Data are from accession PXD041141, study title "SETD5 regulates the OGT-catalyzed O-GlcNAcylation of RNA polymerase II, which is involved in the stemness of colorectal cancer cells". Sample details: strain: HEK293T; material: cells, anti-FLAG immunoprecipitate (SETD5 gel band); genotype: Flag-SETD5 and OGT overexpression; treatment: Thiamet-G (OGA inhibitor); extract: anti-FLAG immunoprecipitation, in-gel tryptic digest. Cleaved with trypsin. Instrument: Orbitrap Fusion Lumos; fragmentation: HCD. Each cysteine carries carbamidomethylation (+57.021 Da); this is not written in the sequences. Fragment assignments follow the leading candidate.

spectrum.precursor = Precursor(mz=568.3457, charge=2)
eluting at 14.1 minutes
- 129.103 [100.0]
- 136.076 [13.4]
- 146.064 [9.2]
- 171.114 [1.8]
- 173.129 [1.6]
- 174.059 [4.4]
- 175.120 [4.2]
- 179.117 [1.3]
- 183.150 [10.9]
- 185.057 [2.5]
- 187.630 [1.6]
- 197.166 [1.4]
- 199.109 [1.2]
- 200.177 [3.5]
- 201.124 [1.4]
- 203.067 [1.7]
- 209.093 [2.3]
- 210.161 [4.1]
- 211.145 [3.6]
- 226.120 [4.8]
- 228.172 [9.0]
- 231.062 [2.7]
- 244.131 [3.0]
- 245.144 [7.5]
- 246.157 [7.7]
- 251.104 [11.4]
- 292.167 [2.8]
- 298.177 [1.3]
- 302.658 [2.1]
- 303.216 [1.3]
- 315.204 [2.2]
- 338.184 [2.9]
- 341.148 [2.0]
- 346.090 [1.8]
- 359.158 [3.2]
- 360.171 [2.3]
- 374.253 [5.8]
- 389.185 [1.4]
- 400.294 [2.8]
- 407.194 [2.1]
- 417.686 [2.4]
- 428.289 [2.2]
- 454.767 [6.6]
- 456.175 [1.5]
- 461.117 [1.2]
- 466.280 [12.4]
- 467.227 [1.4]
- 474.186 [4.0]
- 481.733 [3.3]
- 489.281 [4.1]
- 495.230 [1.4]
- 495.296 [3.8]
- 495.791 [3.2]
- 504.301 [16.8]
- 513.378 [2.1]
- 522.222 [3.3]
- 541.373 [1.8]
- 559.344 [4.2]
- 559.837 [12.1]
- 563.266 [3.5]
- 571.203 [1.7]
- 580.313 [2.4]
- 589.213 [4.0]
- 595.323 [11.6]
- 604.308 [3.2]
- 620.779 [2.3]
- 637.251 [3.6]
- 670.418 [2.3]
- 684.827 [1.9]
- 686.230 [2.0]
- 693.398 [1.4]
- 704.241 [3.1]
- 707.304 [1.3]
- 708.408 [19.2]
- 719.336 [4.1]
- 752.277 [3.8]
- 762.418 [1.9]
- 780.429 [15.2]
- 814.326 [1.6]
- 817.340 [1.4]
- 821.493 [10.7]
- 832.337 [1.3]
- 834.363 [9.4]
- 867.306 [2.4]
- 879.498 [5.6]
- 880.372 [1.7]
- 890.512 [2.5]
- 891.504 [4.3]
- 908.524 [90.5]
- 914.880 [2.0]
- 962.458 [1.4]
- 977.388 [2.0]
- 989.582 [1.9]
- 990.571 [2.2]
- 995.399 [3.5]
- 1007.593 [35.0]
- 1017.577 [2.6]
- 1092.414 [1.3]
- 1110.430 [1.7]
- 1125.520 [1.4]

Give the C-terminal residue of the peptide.
That is lysine (K).

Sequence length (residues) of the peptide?
Residues: 9.

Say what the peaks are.
303.22 is y2 +RK | 466.28 is y3 +Y | 595.32 is y4 +E | 708.41 is y5 +L | 821.49 is y6 +L | 908.52 is y7 +S | 454.77 is y7^2 | 1007.59 is y8 +V | 504.30 is y8^2 | 228.17 is b2 +KV | 315.20 is b3 +S | 428.29 is b4 +L | 541.37 is b5 +L | 670.42 is b6 +E | 989.58 is b8 +YR | 495.30 is b8^2 | 129.10 is y1-18 | 890.51 is y7-18 | 891.50 is y7-17 | 990.57 is y8-17 | 495.79 is y8-17^2 | 210.16 is b2-18 | 211.15 is b2-17 | 298.18 is b3-17 | 200.18 is a2 | 400.29 is a4 | 513.38 is a5 | 559.34 is parent-18^2 | 559.84 is parent-17^2 | 173.13 is int(SL-28) | 201.12 is int(SL) | 136.08 is immonium Y

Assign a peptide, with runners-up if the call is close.
KVSLLEYRK (almost certain, 99%)

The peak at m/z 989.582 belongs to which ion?
What appears at m/z 989.582 is b8, namely the first 8 residues (KVSLLEYR), charge 1+.